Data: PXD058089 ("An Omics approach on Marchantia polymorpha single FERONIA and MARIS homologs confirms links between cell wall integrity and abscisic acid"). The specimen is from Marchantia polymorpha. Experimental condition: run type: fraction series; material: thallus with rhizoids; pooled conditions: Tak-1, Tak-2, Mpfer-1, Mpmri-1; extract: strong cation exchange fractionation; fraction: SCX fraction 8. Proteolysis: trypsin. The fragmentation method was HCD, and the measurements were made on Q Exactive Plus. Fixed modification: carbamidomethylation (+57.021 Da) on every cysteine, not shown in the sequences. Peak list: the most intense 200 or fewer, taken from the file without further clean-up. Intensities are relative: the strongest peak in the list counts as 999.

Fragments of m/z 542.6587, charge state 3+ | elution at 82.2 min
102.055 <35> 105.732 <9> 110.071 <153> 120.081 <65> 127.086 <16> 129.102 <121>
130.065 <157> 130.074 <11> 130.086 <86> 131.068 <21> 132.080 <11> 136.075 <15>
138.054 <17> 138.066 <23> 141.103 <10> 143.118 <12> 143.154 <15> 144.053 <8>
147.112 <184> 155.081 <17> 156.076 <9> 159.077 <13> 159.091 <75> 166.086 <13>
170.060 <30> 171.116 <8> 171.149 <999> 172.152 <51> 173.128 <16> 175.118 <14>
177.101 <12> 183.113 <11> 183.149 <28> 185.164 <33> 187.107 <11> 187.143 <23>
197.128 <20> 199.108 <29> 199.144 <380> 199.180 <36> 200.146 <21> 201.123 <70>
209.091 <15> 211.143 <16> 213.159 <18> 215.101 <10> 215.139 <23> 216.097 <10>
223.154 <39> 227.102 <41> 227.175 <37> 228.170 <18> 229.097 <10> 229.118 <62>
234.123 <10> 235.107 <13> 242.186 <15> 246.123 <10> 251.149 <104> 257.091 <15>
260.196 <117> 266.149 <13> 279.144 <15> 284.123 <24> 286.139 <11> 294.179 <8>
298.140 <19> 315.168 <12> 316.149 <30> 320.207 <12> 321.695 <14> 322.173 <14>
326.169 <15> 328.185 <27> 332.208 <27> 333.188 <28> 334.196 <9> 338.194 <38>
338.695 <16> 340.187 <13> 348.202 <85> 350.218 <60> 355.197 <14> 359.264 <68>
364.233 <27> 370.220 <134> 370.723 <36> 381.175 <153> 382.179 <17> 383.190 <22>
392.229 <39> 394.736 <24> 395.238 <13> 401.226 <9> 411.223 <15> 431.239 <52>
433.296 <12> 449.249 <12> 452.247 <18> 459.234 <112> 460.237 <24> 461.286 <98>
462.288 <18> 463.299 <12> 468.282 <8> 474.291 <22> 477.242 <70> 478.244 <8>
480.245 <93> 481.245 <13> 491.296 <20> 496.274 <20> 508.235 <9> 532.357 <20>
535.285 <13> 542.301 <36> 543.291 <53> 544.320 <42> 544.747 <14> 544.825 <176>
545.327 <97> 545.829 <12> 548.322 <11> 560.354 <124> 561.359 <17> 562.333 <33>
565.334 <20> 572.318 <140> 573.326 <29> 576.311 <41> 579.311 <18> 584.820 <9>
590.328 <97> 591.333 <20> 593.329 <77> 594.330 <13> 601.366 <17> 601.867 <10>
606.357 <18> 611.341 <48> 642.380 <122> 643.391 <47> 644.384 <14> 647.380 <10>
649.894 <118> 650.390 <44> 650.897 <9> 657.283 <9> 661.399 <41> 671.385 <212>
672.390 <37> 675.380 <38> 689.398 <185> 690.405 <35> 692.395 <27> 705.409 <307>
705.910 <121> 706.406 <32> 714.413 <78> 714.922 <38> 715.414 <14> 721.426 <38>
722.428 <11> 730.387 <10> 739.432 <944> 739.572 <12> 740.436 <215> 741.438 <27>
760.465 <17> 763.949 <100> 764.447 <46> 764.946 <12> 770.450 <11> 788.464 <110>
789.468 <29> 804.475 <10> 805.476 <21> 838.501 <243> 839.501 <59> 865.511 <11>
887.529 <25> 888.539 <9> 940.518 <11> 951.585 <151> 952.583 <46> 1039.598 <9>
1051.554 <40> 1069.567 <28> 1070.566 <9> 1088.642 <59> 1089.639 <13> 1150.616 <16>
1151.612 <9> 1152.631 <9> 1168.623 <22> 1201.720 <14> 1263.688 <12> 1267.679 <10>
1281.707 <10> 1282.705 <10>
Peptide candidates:
  VVEPLHLVPPADVLK (99%)
PTMs: none | Chemical formula: C77H128N18O20 | Theoretical neutral mass: 1624.9552 Da | Mass error: -0.6 ppm | Matched intensity: 72% | Cleavages seen: 13 of 14 | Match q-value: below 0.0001 | Species: Marchantia polymorpha
Fragment matches:
  102.055 Imm-E
  110.071 Imm-H
  129.102 y1-H2O
  130.086 y1-NH3
  147.112 y1
  171.149 a2
  172.152 a2 iso1
  183.149 int(PL-CO)
  185.164 int(LV-CO)
  187.107 int(DV-CO)
  197.128 int(VP)
  199.108 int(EP-CO)
  199.144 b2
  200.146 b2 iso1
  201.123 int(VE-CO)
  209.091 int(EP-H2O)
  211.143 int(PL)
  213.159 int(LV)
  215.101 int(DV)
  223.154 int(LH-CO)
  227.102 int(EP)
  229.118 int(VE)
  242.186 y2-H2O
  251.149 int(LH)
  260.196 y2
  266.149 int(PPA)
  284.123 int(PAD)
  286.139 int(ADV)
  294.179 int(VPP)
  321.695 y6²⁺
  322.173 int(EPL-H2O)
  326.169 int(VEP)
  328.185 b3
  338.194 b6²⁺
  338.695 b6²⁺ iso1
  340.187 int(EPL)
  348.202 int(PLH)
  350.218 int(HLV)
  359.264 y3
  364.233 int(LHL)
  370.220 y7²⁺
  370.723 y7²⁺ iso1
  381.175 int(PPAD)
  382.179 int(PPAD) iso1
  383.190 int(PADV)
  394.736 b7²⁺
  395.238 b7²⁺ iso1
  461.286 int(PLHL)
  462.288 int(PLHL) iso1
  463.299 int(LHLV)
  474.291 y4
  477.242 int(EPLH)
  478.244 int(EPLH) iso1
  480.245 int(PPADV)
  481.245 int(PPADV) iso1
  496.274 int(PADVL)
  544.825 y10²⁺
  545.327 y10²⁺ iso1
  545.829 y10²⁺ iso2
  560.354 int(PLHLV)
  561.359 int(PLHLV) iso1
  593.329 int(PPADVL)
  594.330 int(PPADVL) iso1
  601.366 y11²⁺
  601.867 y11²⁺ iso1
  642.380 y6
  649.894 y12²⁺
  650.390 y12²⁺ iso1
  650.897 y12²⁺ iso2
  675.380 b6
  705.409 y13-H2O²⁺
  705.910 y13-H2O²⁺ iso1
  706.406 y13-H2O²⁺ iso2
  714.413 y13²⁺
  714.922 y13²⁺ iso1
  721.426 y7-H2O
  722.428 y7-H2O iso1
  739.432 y7
  740.436 y7 iso1
  741.438 y7 iso2
  760.465 a7
  763.949 y14²⁺
  764.447 y14²⁺ iso1
  764.946 y14²⁺ iso2
  770.450 b7-H2O
  788.464 b7
  789.468 b7 iso1
  838.501 y8
  839.501 y8 iso1
  887.529 b8
  888.539 b8 iso1
  951.585 y9
  952.583 y9 iso1
  1088.642 y10
  1089.639 y10 iso1
  1201.720 y11